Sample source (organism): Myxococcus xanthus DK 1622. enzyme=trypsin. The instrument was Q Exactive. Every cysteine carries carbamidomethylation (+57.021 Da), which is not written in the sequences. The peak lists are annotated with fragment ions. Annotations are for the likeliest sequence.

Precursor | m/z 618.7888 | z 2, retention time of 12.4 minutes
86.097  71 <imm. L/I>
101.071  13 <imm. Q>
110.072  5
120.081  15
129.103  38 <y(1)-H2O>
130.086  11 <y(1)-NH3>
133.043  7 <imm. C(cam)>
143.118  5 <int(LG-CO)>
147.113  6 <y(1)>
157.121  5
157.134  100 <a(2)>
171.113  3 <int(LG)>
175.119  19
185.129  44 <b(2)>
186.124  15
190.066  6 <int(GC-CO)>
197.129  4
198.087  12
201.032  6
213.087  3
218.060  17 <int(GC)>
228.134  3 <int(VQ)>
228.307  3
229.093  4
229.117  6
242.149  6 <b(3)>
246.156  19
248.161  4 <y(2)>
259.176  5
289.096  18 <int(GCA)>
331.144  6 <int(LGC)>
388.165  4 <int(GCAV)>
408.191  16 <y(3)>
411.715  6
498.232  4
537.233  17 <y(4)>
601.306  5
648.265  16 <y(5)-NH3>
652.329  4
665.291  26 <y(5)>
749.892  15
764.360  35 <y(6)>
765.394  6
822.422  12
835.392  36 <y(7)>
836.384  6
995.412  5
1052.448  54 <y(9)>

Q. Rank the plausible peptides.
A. ALGCAVQECTK 0.99